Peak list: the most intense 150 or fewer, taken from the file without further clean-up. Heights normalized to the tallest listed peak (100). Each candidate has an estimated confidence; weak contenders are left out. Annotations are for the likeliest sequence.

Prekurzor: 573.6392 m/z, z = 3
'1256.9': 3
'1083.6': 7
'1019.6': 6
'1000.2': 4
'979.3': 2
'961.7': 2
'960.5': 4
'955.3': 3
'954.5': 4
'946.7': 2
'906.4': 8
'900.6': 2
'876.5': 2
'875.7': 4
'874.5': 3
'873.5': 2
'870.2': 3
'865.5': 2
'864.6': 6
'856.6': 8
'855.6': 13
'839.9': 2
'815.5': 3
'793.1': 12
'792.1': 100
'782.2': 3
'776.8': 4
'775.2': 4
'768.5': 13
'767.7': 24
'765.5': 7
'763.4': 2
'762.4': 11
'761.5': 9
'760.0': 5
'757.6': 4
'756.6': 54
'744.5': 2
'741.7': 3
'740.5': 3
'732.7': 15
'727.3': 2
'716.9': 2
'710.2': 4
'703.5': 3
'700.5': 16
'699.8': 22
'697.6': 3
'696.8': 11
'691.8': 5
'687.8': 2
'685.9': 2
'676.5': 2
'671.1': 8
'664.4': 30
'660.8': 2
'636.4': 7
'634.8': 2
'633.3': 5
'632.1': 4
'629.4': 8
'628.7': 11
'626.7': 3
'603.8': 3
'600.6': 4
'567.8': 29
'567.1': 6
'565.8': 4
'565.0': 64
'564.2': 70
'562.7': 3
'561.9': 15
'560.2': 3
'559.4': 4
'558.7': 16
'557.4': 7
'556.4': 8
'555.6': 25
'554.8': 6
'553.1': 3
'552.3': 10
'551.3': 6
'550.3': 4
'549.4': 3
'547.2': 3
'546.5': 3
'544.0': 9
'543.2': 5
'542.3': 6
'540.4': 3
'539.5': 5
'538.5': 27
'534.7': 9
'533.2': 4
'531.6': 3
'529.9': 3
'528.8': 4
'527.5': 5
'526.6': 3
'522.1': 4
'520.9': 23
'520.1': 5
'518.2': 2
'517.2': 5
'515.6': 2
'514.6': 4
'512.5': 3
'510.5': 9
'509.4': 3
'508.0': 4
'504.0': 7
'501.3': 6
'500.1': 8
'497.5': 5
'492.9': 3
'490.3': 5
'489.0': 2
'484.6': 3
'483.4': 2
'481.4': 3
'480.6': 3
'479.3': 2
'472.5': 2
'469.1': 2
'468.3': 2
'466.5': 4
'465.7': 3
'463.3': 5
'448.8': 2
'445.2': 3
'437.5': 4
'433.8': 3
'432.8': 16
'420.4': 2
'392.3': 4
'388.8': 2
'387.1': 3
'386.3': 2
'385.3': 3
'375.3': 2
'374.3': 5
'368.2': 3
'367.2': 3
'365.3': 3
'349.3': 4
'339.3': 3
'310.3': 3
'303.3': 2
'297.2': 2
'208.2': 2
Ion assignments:
ion	m/z
y4	500.1
y5 +K[Label:13C(6)15N(2)]	636.4
y7 +VE	864.6
y7 2+	432.8
y11 2+	628.7
y12 2+ +A	664.4
y13 2+ +A	699.8
y14 2+ +L	756.6
y15 2+ +A	792.1
b2 +K[Label:13C(6)15N(2)]A	208.2
b4 +LA	392.3
b5 +A	463.3
b8 +GGY	740.5
b9 +D	855.6
b10 +V	954.5
b11 +E	1083.6
b15 2+	767.7
precursor-H2O 3+	567.8
b9 13C	856.6
y7 13C	865.5
Possible sequences: {"K[Label:13C(6)15N(2)]ALAAGGYDVEK[Label:13C(6)15N(2)]NNSR[Label:13C(6)15N(4)]": "secure"}
PTMs: a heavy SILAC label on K1, a heavy SILAC label on K12 and a heavy SILAC label on R16 | Elemental formula: C53[13C]18H117N15[15N]8O25 | Precursor mass error: +0.0 ppm | Explained intensity: 32% | Bonds covered: 11 of 15 | Precursor neutral mass: 1717.896 Da | Stretches of unproven order: G6-Y8, N13-S15

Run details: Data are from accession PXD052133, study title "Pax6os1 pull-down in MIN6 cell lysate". The analysed material came from Mus musculus. Experimental condition: strain: MIN6; material: cell lysate; treatment: RNA pull-down; bait: Pax6os1 (heavy) mixed with Slc16a1 3' UTR control (light). The peptides result from digestion with trypsin. The instrument in this experiment was Orbitrap Fusion; ions were fragmented by CID. Fragments were measured at unit resolution, so match them within 0.5 m/z.